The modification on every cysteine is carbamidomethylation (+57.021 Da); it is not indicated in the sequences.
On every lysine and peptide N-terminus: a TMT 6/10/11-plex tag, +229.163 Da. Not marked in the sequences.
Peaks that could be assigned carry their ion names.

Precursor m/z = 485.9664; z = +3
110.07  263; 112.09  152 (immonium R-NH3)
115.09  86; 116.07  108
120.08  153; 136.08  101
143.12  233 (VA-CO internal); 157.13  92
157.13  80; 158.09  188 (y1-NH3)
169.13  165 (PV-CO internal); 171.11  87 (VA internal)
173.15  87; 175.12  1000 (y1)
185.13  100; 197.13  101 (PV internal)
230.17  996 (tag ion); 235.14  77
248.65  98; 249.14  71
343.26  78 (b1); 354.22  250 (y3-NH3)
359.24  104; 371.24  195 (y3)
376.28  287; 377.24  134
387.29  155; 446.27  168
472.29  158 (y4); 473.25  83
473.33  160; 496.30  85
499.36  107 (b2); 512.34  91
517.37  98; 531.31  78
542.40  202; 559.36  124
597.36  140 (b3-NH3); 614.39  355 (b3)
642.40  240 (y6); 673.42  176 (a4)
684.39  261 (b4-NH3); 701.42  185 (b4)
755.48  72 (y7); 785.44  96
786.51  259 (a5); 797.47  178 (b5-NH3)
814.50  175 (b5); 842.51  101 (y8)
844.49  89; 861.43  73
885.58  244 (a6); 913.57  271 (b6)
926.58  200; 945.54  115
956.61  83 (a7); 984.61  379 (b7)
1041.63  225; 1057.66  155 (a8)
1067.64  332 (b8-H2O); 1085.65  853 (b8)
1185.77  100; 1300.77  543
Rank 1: IRDSLVATPVR (prob. 99%)
Modifications: only the fixed ones
Precursor error: +0.1 ppm
Matched intensity: 64%
Cleavages seen: 9 of 10
From protein: Alpha/beta fold hydrolase (H16_A0147, Q0KFC2)
Organism: Cupriavidus necator
Observed mass: 1454.877 Da
Stretches of unproven order: P9-V10

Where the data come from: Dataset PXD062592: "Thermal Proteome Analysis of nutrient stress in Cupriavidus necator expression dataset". Species: Cupriavidus necator H16. Proteolytic enzyme: trypsin. Which instrument? Q Exactive. These are deconvoluted peaks, so an ion of higher charge, the precursor included, can appear at its 1+ m/z.